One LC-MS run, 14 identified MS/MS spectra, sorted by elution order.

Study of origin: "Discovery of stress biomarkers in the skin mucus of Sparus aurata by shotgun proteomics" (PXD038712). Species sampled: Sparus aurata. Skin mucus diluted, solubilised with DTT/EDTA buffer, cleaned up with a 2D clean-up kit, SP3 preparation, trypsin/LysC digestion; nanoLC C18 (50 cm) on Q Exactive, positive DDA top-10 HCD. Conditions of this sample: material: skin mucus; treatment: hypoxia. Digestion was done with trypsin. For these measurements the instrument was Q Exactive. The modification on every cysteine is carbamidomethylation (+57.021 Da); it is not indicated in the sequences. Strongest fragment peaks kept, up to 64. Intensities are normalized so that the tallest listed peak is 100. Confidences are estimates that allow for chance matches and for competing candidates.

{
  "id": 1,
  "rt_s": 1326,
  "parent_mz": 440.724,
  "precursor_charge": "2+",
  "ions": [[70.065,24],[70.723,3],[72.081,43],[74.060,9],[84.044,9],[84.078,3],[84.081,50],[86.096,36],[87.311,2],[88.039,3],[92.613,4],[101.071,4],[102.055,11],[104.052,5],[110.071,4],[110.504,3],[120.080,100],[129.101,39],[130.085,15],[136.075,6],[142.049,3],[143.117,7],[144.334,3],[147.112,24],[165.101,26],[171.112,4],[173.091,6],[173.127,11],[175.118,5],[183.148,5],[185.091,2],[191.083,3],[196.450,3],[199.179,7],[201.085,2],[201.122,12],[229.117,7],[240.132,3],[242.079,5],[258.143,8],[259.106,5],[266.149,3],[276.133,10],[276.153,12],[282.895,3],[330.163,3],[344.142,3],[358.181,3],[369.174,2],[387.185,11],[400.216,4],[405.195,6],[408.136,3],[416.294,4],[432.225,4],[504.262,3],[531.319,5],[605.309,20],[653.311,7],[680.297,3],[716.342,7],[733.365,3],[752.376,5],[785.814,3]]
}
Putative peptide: FQTVEEK (secure, 99%)
Peak annotations:
72.081 imm V
74.060 imm T
84.044 imm E-H2O
84.081 imm K-NH3
101.071 imm Q
102.055 imm E
120.080 imm F
129.101 y1-H2O
130.085 y1-NH3
147.112 y1
173.127 int(TV-CO)
201.122 int(TV)
229.117 int(VE)
258.143 y2-H2O
259.106 b2-NH3
276.133 b2
276.153 y2
330.163 int(TVE)
358.181 y6-H2O++
387.185 y3-H2O
405.195 y3
504.262 y4
605.309 y5
716.342 y6-NH3
733.365 y6

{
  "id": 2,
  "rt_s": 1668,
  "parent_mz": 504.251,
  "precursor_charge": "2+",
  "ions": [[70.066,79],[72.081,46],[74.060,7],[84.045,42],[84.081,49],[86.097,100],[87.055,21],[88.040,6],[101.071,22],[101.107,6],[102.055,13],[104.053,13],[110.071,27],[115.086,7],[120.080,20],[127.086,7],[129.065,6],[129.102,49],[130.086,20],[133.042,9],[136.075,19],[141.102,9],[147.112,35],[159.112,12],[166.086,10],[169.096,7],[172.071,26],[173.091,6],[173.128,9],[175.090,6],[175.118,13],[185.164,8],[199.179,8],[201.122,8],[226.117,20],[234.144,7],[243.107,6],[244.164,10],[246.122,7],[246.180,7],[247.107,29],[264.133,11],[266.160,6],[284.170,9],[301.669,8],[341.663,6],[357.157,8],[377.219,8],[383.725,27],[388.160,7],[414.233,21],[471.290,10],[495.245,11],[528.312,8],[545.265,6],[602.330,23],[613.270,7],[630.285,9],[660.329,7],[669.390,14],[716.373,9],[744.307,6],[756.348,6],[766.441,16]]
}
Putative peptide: QYNPQMVK (secure, 99%)
Peak annotations:
70.066 imm P
72.081 imm V
84.045 imm Q-NH3
84.081 imm K-NH3
87.055 imm N
101.071 a1
101.107 imm K
104.053 imm M
129.102 y1-H2O
130.086 y1-NH3
136.075 imm Y
147.112 y1
246.180 y2
264.133 a2
301.669 y5++
357.157 int(PQM)
377.219 y3
388.160 b3-H2O
495.245 prec-H2O++
602.330 y5
613.270 b5-H2O
716.373 y6
744.307 b6-H2O

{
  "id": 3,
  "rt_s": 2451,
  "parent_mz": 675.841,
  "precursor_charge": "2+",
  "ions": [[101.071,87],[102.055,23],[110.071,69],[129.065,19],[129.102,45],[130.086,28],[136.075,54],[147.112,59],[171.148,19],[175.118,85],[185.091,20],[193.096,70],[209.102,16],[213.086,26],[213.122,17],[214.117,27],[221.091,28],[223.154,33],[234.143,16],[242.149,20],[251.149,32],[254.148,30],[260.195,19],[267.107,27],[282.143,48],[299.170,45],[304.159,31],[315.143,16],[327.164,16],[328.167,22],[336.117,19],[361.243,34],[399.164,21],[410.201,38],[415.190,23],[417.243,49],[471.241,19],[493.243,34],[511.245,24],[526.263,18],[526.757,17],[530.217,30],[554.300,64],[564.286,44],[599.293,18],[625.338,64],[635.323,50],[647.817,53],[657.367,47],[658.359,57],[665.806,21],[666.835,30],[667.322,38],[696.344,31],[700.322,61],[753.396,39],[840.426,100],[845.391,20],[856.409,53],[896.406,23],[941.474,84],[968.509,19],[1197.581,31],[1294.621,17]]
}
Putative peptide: [-17.0265]-QGLQTSQAHLER (secure, 99%)
Peak annotations:
101.071 imm Q
102.055 imm E
110.071 imm H
175.118 y1
254.148 a3
282.143 b3
299.170 int(GLQ)
304.159 y2
410.201 b4
417.243 y3
471.241 y8++
511.245 b5
526.263 y9-H2O++
526.757 y9-NH3++
554.300 y4
625.338 y5
666.835 prec-H2O++
667.322 prec-NH3++
753.396 y6
840.426 y7
941.474 y8

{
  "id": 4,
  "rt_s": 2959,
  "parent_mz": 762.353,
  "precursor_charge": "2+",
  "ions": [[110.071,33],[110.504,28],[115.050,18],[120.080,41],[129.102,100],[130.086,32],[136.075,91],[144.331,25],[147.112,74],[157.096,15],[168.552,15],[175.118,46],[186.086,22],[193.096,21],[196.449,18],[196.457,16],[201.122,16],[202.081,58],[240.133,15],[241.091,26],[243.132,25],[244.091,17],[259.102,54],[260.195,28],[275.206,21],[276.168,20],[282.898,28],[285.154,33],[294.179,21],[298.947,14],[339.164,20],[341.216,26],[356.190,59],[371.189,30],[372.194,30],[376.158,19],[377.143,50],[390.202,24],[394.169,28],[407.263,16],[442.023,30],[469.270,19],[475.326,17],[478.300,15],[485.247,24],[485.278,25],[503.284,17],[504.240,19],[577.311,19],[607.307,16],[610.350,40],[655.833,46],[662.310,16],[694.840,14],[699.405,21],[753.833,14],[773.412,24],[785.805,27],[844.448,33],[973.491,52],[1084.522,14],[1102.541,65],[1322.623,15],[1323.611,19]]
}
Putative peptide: SNGYEEAYSTFKK (secure, 99%)
Peak annotations:
120.080 imm F
129.102 y1-H2O
130.086 y1-NH3
136.075 imm Y
147.112 y1
202.081 b2
241.091 b3-H2O
259.102 b3
275.206 y2
610.350 y5
753.833 prec-NH3++
773.412 y6
844.448 y7
973.491 y8
1084.522 y9-H2O
1102.541 y9
1322.623 y11

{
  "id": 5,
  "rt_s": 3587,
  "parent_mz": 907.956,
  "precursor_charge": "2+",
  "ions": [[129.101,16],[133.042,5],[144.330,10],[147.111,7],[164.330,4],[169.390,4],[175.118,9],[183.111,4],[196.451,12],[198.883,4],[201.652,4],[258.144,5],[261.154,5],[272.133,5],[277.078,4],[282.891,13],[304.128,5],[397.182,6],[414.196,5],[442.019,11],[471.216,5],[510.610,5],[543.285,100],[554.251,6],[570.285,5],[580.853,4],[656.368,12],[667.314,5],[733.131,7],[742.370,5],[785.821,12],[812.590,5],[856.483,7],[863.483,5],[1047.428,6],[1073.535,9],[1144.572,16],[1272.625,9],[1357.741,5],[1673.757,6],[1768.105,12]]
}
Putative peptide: TPGGTTGVAGCTVIPGAGNK (probable, 90%)
Peak annotations:
129.101 y1-H2O
133.042 imm C(cam)
147.111 y1
258.144 int(TGV)
261.154 y2
397.182 int(PGAGN)
414.196 b5
471.216 int(PGGTTG)
543.285 y6
554.251 b7-H2O
656.368 y7
742.370 b9
856.483 y9
1073.535 y11
1144.572 y12
1272.625 b14

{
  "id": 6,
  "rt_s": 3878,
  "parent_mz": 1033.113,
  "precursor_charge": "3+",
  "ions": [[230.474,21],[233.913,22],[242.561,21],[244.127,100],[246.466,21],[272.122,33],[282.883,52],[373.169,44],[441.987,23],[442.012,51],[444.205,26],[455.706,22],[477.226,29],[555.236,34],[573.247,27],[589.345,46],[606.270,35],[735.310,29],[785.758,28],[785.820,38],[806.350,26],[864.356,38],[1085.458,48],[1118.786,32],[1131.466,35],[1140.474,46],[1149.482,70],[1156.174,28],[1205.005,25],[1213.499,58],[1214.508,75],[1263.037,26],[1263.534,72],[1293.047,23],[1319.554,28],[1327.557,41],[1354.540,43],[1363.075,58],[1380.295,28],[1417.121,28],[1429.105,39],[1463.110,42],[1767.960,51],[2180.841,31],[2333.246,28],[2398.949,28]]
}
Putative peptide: TAAEAEVEQQEEATKQEETMEEEGSGEK (probable, 90%)
Peak annotations:
244.127 b3
272.122 int(AAE)
373.169 b4
444.205 b5
477.226 y5
555.236 b6-H2O
573.247 b6
606.270 y6
735.310 y7
864.356 y8
1140.474 y20-NH3++
1213.499 y21++
1263.037 y22++
1263.534 y22++ 13C
1327.557 y23++
1363.075 y24++
1463.110 y26++

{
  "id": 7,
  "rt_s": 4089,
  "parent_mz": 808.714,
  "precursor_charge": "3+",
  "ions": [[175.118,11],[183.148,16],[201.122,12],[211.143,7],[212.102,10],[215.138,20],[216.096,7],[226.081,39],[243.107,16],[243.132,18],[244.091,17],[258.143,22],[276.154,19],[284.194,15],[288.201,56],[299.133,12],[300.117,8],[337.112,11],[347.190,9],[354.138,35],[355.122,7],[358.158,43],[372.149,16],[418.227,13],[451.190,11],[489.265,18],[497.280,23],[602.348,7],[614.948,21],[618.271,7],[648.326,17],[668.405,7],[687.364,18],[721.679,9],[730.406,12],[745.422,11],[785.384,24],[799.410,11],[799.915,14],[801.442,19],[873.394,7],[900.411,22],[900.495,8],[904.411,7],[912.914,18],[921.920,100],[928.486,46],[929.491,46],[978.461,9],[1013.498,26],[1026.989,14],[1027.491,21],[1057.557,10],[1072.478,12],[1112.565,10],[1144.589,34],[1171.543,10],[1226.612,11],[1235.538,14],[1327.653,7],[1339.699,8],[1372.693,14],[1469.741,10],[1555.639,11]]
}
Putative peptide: ENQPLPSDSENTVIDHGTSDLR (secure, 99%)
Peak annotations:
175.118 y1
216.096 a2
226.081 b2-H2O
244.091 b2
288.201 y2
300.117 int(PSD)
354.138 b3-H2O
355.122 b3-NH3
372.149 b3
451.190 b4-H2O
648.326 y6
785.384 y7
873.394 y16++
900.411 y8
912.914 y17-H2O++
921.920 y17++
978.461 y18++
1013.498 y9
1026.989 y19++
1027.491 y19++ 13C
1112.565 y10
1327.653 y12

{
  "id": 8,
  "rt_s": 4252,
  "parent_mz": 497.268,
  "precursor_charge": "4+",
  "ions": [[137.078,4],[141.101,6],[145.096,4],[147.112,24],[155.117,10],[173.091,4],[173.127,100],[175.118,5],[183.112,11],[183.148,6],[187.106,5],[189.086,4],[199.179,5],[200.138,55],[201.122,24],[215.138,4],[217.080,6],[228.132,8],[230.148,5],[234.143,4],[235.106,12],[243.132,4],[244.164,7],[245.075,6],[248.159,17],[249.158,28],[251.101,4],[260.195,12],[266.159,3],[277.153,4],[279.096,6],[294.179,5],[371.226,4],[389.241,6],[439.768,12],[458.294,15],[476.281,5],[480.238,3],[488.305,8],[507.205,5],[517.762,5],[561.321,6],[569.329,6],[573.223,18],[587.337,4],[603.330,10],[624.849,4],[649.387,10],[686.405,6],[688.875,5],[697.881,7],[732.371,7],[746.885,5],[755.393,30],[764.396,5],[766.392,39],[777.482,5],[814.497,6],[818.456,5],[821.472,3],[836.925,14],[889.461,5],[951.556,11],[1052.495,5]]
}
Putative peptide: SILYDEQSVHKVEPITK (secure, 99%)
Peak annotations:
147.112 y1
173.127 a2
183.112 b2-H2O
187.106 int(SV)
201.122 b2
215.138 int(IT)
217.080 int(DE-CO)
230.148 y2-H2O
245.075 int(DE)
248.159 y2
249.158 int(LY-CO)
251.101 int(YD-CO)
266.159 int(HK)
277.153 int(LY)
279.096 int(YD)
458.294 y4
476.281 y8++
569.329 y10++
587.337 y5
624.849 y11-NH3++
686.405 y6
688.875 y12-H2O++
697.881 y12++
746.885 y13-NH3++
755.393 y13++
814.497 y7
836.925 y14++
951.556 y8

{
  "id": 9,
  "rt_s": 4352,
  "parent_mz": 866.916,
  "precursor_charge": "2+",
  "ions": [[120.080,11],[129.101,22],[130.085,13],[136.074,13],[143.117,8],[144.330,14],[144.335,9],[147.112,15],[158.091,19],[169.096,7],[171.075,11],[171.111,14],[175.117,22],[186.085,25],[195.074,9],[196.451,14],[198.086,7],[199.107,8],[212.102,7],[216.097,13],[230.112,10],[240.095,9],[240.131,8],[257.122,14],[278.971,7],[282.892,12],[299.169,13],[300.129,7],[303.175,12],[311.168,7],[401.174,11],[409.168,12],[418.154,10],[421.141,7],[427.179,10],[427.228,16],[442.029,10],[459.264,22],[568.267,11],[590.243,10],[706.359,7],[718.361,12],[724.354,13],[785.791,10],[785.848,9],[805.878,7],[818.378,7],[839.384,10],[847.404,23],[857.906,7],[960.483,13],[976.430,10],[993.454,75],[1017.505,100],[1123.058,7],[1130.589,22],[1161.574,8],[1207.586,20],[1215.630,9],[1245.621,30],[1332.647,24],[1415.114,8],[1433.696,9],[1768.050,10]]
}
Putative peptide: NANTSDIGLECVGVQR (secure, 99%)
Peak annotations:
158.091 a2
175.117 y1
186.085 b2
300.129 b3
303.175 y2
401.174 b4
418.154 int(NTSD)
459.264 y4
718.361 y6
847.404 y7
857.906 prec-H2O++
960.483 y8
1017.505 y9
1130.589 y10
1245.621 y11
1332.647 y12
1433.696 y13

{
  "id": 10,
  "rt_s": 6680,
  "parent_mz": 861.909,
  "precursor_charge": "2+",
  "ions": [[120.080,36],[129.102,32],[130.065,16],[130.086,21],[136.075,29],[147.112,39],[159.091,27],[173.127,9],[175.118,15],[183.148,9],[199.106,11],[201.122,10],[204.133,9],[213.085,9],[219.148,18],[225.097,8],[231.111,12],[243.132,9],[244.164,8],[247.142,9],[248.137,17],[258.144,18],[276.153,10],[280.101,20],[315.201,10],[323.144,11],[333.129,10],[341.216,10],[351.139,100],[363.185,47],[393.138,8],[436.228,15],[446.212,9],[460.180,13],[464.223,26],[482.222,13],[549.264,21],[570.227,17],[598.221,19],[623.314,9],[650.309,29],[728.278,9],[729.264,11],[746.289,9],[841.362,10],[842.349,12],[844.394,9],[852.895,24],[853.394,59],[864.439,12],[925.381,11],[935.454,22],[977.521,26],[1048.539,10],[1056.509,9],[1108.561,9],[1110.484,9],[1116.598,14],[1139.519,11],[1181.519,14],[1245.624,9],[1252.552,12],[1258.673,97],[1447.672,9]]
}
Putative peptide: QFSDHMLTITWSEK (secure, 99%)
Peak annotations:
120.080 imm F
129.102 y1-H2O
130.086 y1-NH3
147.112 y1
159.091 imm W
248.137 a2
258.144 y2-H2O
276.153 y2
363.185 y3
460.180 b4-H2O
549.264 y4
598.221 b5-NH3
623.314 y10++
650.309 y5
728.278 b6-H2O
729.264 b6-NH3
746.289 b6
841.362 b7-H2O
842.349 b7-NH3
852.895 prec-H2O++
853.394 prec-NH3++
864.439 y7
977.521 y8
1108.561 y9
1245.624 y10

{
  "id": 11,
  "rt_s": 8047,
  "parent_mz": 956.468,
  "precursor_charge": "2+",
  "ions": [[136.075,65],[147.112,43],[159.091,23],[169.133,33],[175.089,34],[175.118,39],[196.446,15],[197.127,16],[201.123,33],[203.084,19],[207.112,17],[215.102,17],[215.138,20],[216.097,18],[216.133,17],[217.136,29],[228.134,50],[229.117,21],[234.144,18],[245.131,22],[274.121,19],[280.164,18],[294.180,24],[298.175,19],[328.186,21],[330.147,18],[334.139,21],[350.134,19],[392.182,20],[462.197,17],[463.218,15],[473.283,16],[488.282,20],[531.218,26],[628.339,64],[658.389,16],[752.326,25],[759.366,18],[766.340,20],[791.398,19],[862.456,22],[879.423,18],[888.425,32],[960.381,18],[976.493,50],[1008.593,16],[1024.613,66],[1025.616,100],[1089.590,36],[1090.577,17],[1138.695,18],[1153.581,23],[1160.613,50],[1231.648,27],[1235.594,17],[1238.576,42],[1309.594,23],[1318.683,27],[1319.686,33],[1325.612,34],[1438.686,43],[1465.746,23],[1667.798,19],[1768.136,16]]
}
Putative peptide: LMSDFSAALNNFQAVQR (secure, 99%)
Peak annotations:
175.118 y1
217.136 a2
245.131 b2
473.283 y4
752.326 b7
862.456 y7
976.493 y8
1160.613 y10
1231.648 y11
1318.683 y12
1319.686 y12 13C
1465.746 y13
1667.798 y15
Likely co-fragmented peptide: AYDGTTYLPGIVGLNNIK (2+, m/z 955.00): y1 147.112, b3 350.134, y4 488.282, y6 658.389, y10 1024.613

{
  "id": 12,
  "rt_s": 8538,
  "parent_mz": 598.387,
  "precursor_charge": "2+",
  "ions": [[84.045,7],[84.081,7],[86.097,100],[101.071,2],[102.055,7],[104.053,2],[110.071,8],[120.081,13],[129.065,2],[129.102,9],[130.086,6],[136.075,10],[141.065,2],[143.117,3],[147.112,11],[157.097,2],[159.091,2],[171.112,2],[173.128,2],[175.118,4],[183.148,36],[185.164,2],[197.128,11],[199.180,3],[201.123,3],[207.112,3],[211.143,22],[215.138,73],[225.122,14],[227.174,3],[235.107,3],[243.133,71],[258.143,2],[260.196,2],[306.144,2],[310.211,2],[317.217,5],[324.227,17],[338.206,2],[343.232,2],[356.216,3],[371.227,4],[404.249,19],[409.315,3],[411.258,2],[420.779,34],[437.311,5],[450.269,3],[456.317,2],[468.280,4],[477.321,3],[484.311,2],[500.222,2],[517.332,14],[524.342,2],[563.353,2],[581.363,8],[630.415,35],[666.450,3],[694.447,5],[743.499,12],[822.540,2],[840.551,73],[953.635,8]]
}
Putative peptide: ELLPILISGIK (secure, 99%)
Peak annotations:
84.045 imm E-H2O
84.081 imm K-NH3
86.097 imm L/I
102.055 a1
129.102 y1-H2O
130.086 y1-NH3
143.117 int(GI-CO)
147.112 y1
171.112 int(GI)
173.128 int(IS-CO)
183.148 int(LP-CO)
199.180 int(LL-CO)
201.123 int(IS)
211.143 int(LP)
215.138 a2
225.122 b2-H2O
227.174 int(LL)
243.133 b2
258.143 int(ISG)
260.196 y2
317.217 y3
324.227 int(LLP)
338.206 b3-H2O
356.216 b3
371.227 int(LISG)
404.249 y4
420.779 y8++
437.311 int(LLPI)
477.321 y9++
517.332 y5
524.342 int(PILIS)
581.363 int(PILISG)
630.415 y6
743.499 y7
822.540 y8-H2O
840.551 y8
953.635 y9

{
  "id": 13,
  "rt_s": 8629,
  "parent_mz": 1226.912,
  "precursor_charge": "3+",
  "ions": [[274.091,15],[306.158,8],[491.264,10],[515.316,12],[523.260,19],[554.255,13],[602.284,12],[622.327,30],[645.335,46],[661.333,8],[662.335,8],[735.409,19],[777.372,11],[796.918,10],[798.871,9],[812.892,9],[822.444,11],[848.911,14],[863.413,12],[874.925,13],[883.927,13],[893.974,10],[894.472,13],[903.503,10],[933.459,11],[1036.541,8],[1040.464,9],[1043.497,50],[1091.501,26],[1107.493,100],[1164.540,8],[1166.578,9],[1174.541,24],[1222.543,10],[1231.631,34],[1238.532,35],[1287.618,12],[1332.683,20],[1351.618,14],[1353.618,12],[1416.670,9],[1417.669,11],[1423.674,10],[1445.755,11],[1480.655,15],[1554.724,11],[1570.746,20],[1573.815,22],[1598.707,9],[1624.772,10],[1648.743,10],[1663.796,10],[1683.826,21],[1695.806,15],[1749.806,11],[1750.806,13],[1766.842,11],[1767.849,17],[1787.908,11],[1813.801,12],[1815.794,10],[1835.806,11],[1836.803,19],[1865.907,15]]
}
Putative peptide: VSHQAVLSVDETGTEAAAVTTMEIMPM[+15.9949]SMPEIMR (probable, 90%); VSHQAVLSVDETGTEAAAVTTMEIMPMSM[+15.9949]PEIMR (outside chance, 5%)
Peak annotations under the best match:
306.158 y2
523.260 b5
554.255 y9++
622.327 b6
645.335 y5
662.335 b13++
735.409 b7
777.372 b15++
812.892 b16++
822.444 b8
863.413 y7
874.925 b18-H2O++
883.927 b18++
903.503 b9-H2O
933.459 b19++
1036.541 b10
1043.497 y9-CH4SO
1091.501 b22-NH3++
1107.493 y9
1164.540 b23++
1174.541 y10-CH4SO
1238.532 y10
1287.618 y11-CH4SO
1351.618 y11
1416.670 y12-CH4SO
1417.669 y12-CH4SO 13C
1480.655 y12
1624.772 b16
1648.743 y14-CH4SO
1695.806 b17
1749.806 b18-NH3
1750.806 b18-NH3 13C
1766.842 b18
1767.849 b18 13C
1813.801 y15
1865.907 b19

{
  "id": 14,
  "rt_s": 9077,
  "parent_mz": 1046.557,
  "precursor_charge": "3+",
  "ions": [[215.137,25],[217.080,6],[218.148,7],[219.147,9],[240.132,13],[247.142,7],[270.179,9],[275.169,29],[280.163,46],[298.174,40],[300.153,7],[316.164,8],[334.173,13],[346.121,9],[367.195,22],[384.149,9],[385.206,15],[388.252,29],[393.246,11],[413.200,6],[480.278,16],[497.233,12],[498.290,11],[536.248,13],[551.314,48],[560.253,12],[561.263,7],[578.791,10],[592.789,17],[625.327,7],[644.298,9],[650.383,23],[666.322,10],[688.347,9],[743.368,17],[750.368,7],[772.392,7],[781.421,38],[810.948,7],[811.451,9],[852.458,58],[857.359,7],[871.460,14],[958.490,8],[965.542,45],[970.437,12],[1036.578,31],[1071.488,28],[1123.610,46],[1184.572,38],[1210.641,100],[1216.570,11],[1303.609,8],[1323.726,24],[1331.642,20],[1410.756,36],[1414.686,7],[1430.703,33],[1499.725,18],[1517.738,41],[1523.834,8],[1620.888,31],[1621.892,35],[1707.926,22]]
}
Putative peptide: TLSEEKPDGNIFVSPLSISSALAMVYLGAK (secure, 99%)
Peak annotations:
215.137 b2
217.080 int(SE)
218.148 y2
219.147 int(FV-CO)
247.142 int(FV)
275.169 y3
280.163 int(SPL-H2O)
298.174 int(SPL)
316.164 int(LAM)
334.173 int(FVS)
346.121 int(SEE)
384.149 int(PDGN)
385.206 int(SPLS)
388.252 y4
413.200 b4-H2O
497.233 int(PDGNI)
498.290 int(PLSIS)
536.248 b10++
551.314 y5
560.253 b5
592.789 b11++
644.298 int(PDGNIF)
650.383 y6
666.322 b12++
688.347 b6
750.368 b14-H2O++
781.421 y7
810.948 y16++
811.451 y16++ 13C
852.458 y8
965.542 y9
1036.578 y10
1071.488 b10
1123.610 y11
1184.572 b11
1210.641 y12
1323.726 y13
1331.642 b12
1410.756 y14
1430.703 b13
1499.725 b14-H2O
1517.738 b14
1523.834 y15
1620.888 y16
1621.892 y16 13C
1707.926 y17